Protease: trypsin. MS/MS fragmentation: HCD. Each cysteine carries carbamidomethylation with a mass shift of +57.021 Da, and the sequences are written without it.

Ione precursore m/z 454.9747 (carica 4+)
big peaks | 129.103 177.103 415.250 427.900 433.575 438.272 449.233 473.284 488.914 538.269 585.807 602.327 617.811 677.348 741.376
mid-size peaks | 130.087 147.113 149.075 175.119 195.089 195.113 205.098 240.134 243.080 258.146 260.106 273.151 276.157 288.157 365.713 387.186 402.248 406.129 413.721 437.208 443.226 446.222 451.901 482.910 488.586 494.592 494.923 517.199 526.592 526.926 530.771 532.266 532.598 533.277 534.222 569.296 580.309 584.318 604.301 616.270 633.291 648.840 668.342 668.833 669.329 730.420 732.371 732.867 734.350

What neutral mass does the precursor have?
1815.870 Da; that is (m/z − 1.00728) times 4.

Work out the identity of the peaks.
y1 147.113
y2 276.157
y8++ 530.771
y9++ 580.309
y10++ 648.840
y11++ 677.348
y11+++ 451.901
y12++ 741.376
y12+++ 494.592
y13+++ 538.269
b2 205.098
y1-H2O 129.103
y1-NH3 130.087
y2-H2O 258.146
y3-H2O 387.186
y11-H2O++ 668.342
y11-NH3++ 668.833
y12-H2O++ 732.371
y12-NH3++ 732.867
a2 177.103
y12+++ isotope 494.923
y11-NH3++ isotope 669.329

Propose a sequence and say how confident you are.
GFMQGHVNRQEKEEK (very high)
Likely also present: KM(+15.99)EEVKEANIR [z=3] - y1 175.119, y3 402.248, y4 473.284, b4 534.222, y5 602.327, b5 633.291, y6 730.420